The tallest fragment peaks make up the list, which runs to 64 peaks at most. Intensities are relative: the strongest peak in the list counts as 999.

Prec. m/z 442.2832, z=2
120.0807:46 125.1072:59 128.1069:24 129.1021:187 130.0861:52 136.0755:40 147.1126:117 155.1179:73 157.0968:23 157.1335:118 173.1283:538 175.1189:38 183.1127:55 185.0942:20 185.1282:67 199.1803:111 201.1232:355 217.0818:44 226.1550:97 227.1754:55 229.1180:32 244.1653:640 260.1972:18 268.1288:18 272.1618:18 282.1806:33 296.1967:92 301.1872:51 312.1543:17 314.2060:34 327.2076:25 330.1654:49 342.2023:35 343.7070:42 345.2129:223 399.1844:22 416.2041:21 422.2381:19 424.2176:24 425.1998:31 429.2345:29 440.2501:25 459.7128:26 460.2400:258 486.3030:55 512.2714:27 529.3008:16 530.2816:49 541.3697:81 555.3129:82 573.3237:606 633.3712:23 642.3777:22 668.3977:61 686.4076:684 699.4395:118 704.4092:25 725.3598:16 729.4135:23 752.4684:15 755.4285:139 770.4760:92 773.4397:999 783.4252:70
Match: IASAPALIK - probable
Elemental formula: C41H74N10O11 | Monoisotopic mass: 882.5539 Da | Precursor mass error: -2.3 ppm | Backbone bonds with an ion: 7 of 8 | Source protein: Complement component C9 (A0A8C4F532) | Protein's organism: Dicentrarchus labrax | Neutral mass: 882.552 Da | Order not shown by the fragments: A6-L7
Fragment annotation:
120.0807 46 unassigned
125.1072 59 unassigned
128.1069 24 unassigned
129.1021 187 y1-H2O
130.0861 52 y1-NH3
136.0755 40 unassigned
147.1126 117 y1
155.1179 73 unassigned
157.0968 23 unassigned
157.1335 118 a2
173.1283 538 unassigned
175.1189 38 unassigned
183.1127 55 unassigned
185.0942 20 unassigned
185.1282 67 b2
199.1803 111 unassigned
201.1232 355 unassigned
217.0818 44 unassigned
226.1550 97 unassigned
227.1754 55 unassigned
229.1180 32 unassigned
244.1653 640 a3
260.1972 18 y2
268.1288 18 unassigned
272.1618 18 b3
282.1806 33 unassigned
296.1967 92 unassigned
301.1872 51 unassigned
312.1543 17 unassigned
314.2060 34 unassigned
327.2076 25 unassigned
330.1654 49 unassigned
342.2023 35 unassigned
343.7070 42 unassigned
345.2129 223 unassigned
399.1844 22 unassigned
416.2041 21 unassigned
422.2381 19 b5-H2O
424.2176 24 unassigned
425.1998 31 unassigned
429.2345 29 unassigned
440.2501 25 b5
459.7128 26 unassigned
460.2400 258 unassigned
486.3030 55 unassigned
512.2714 27 unassigned
529.3008 16 unassigned
530.2816 49 unassigned
541.3697 81 y5
555.3129 82 unassigned
573.3237 606 unassigned
633.3712 23 unassigned
642.3777 22 unassigned
668.3977 61 unassigned
686.4076 684 unassigned
699.4395 118 y7
704.4092 25 unassigned
725.3598 16 unassigned
729.4135 23 unassigned
752.4684 15 y8-H2O
755.4285 139 unassigned
770.4760 92 y8
773.4397 999 unassigned
783.4252 70 unassigned

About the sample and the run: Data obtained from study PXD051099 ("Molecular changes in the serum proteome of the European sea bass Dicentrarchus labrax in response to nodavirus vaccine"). The sample was taken from Dicentrarchus labrax. Recorded for this sample: material: blood serum. Proteins were subjected to digestion with trypsin. Data acquired on Orbitrap Exploris 480.